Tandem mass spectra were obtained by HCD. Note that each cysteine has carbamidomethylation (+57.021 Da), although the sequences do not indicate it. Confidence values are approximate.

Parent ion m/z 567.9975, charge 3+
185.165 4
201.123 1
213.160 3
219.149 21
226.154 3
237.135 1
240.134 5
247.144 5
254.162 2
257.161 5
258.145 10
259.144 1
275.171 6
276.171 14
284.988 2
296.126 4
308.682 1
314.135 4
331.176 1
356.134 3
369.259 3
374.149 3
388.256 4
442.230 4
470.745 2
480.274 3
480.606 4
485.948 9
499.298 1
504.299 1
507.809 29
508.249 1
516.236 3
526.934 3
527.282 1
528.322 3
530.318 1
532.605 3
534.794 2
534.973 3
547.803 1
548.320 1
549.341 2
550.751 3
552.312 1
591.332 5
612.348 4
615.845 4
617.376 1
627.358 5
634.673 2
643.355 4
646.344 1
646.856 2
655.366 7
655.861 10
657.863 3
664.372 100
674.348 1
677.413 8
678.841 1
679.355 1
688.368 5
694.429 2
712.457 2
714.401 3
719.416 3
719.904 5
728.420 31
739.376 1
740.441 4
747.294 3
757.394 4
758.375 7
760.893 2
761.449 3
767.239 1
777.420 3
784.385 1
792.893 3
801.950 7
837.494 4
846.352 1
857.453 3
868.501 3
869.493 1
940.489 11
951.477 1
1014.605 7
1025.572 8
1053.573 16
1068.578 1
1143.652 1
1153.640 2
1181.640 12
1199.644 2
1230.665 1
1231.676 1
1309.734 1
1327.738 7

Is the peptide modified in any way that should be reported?
None to report.

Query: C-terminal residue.
The residue is lysine (K).

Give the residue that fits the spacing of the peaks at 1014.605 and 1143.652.
For a gap of 129.047, the match is glutamate (E), with residue mass 129.043.

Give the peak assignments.
a2 (219.149); int KP (226.154); b2 (247.144); int PR (254.162); y2-H2O (257.161); y2-NH3 (258.145); y2 (275.171); int FK (276.171); int PSE-H2O (296.126); int PSE (314.135); y3 (388.256); int KPSE (442.230); y12+++ (485.948); y8-NH3++ (499.298); y8++ (507.809); y13+++ (534.973); y10++ (615.845); int PRPLY (627.358); y11-H2O++ (655.366); y11-NH3++ (655.861); b11++ (657.863); y11++ (664.372); b6 (688.368); b12++ (714.401); y12-H2O++ (719.416); y12-NH3++ (719.904); y12++ (728.420); int PRPLYI (740.441); y6 (761.449); y13++ (801.950); y8 (1014.605); y9 (1143.652); y11-H2O (1309.734); y11 (1327.738)

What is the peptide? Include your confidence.
VFKPSEPRPLYIQK, 0.99